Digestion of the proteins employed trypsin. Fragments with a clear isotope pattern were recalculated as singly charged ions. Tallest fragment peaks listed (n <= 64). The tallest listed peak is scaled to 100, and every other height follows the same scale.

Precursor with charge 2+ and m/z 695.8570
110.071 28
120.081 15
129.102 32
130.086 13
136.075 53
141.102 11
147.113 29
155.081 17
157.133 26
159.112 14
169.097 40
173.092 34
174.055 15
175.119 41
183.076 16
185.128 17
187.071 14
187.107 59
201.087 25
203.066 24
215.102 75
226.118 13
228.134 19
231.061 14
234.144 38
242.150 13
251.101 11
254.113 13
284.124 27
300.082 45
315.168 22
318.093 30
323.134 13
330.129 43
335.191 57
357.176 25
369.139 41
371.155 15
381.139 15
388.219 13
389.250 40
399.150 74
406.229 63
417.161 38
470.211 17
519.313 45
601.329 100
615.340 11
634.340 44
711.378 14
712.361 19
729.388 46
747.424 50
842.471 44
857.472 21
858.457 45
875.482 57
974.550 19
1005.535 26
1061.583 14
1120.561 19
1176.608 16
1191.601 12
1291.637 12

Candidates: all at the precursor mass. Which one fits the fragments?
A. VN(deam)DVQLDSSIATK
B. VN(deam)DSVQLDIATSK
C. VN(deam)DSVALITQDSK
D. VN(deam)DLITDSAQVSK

Option B. Matched b and y ions by option: 7 for A, 15 for B, 10 for C and 7 for D.

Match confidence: confident
Peaks accounted for:
- y1, 147.113
- y2, 234.144
- y3, 335.191
- y4, 406.229
- y5, 519.313
- y6, 634.340
- y7, 747.424
- y8, 875.482
- y9, 974.550
- y10, 1061.583
- y11, 1176.608
- y12, 1291.637
- b2, 215.102
- b3, 330.129
- b4, 417.161
- y1-H2O, 129.102
- y1-NH3, 130.086
- y4-H2O, 388.219
- y8-H2O, 857.472
- y8-NH3, 858.457
- b4-H2O, 399.150
- a2, 187.107
- internal-AT-H2O, 155.081
- internal-IA-CO, 157.133
- internal-AT, 173.092
- internal-IA, 185.128
- internal-DS, 203.066
- internal-VQ, 228.134
- internal-N(deam)D, 231.061
- internal-QL, 242.150
- internal-N(deam)DS-H2O, 300.082
- internal-SVQ, 315.168
- internal-N(deam)DS, 318.093
- internal-QLD, 357.176